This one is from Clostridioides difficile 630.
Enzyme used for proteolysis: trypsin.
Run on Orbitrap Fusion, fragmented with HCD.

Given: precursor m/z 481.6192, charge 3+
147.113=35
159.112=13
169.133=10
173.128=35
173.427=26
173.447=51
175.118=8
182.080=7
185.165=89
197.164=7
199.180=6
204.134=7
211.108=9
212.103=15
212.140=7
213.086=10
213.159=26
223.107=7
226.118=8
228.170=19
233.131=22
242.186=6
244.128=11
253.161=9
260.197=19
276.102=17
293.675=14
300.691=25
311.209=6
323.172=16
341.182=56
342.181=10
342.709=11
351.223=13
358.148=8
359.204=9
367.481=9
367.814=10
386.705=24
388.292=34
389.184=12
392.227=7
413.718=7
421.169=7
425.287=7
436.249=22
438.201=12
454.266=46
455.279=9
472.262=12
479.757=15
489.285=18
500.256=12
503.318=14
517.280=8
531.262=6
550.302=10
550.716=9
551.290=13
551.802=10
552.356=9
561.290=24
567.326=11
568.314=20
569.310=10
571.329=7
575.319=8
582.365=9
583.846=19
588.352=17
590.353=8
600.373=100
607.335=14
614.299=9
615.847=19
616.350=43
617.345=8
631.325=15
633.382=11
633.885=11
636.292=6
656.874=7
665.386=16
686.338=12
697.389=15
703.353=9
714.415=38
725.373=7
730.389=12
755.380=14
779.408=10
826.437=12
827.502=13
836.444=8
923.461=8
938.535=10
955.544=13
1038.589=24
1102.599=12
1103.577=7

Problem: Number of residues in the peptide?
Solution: Length: 12 residues.

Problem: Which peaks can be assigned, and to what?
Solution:
y1: 147.113
a2: 185.165
b2: 213.159
y2-H2O: 242.186
y2: 260.197
y5^2+: 300.691
internal-PDK: 341.182
y3: 388.292
internal-M(+15.99)QI: 389.184
internal-PDKI: 454.266
y4: 503.318
internal-KM(+15.99)QI: 517.280
y9^2+: 551.802
y5-H2O: 582.365
y10-CH4SO^2+: 583.846
a5: 588.352
y5: 600.373
y10-NH3^2+: 607.335
y10^2+: 615.847
b5: 616.350
y11-CH4SO^2+: 633.382
y11-CH4SO^2+ 13C: 633.885
y11-NH3^2+: 656.874
y11^2+: 665.386
y6-NH3: 697.389
y6: 714.415
b7-NH3: 826.437
y7: 827.502
y8-NH3: 938.535
y8: 955.544
y9-CH4SO: 1038.589
y9: 1102.599

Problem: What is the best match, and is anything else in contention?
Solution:
- IVKM(+15.99)QINPDKIK	firm, 99%

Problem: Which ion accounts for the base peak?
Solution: m/z 600.373, ion y5, the last 5 residues (PDKIK), charge 1+.

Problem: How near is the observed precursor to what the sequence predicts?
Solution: Calculation gives m/z 481.6182, hence an error of +2.1 ppm.

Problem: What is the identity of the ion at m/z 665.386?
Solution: m/z: 665.386 | Ion: y11^2+ | Description: the last 11 residues (VKMQINPDKIK), charge 2+